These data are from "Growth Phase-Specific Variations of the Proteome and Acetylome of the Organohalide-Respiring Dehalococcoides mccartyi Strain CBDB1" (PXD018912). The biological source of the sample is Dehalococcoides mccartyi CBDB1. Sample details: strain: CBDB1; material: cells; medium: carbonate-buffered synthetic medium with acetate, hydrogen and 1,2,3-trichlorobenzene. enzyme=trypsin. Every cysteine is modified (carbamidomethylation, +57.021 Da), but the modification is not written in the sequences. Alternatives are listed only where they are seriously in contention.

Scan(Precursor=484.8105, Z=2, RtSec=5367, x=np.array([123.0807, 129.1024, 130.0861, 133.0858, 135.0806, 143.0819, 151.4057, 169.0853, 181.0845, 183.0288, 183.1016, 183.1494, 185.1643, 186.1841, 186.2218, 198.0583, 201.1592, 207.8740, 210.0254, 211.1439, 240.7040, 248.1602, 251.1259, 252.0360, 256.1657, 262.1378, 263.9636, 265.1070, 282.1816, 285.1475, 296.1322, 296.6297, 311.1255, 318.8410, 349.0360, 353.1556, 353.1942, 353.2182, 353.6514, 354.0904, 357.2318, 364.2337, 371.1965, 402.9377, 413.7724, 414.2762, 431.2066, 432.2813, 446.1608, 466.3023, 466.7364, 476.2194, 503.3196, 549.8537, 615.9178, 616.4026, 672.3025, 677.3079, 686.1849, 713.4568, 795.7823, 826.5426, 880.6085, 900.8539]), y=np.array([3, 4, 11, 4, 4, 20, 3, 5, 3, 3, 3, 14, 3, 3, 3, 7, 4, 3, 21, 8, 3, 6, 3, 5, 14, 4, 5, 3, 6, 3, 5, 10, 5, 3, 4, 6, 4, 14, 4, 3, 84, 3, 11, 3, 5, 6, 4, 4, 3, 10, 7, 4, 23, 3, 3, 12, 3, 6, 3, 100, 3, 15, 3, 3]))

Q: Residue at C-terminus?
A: Lysine, written K.

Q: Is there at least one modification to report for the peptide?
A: Yes. On the peptide: carbamylation on the N-terminus.

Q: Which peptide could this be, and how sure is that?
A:
- (+43.01)-VLPIAAITK - 90%

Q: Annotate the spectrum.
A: 713.4568 is y7 | 357.2318 is y7^2 | 503.3196 is y5 | 143.0819 is b1 | 826.5426 is y8 | 256.1657 is b2 | 353.2182 is b3 | 183.1494 is int(LP-28) | 616.4026 is y6 | 130.0861 is y1-17 | 466.3023 is b4 | 211.1439 is int(LP) | 248.1602 is y2 | 282.1816 is int(PIA) | 413.7724 is y8^2 | 432.2813 is y4 | 129.1024 is y1-18

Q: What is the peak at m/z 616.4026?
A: For m/z 616.4026, the assignment is y6: the last 6 residues (IAAITK), charge 1+.

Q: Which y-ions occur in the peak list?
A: y2, y4, y5, y6, y7 and y8.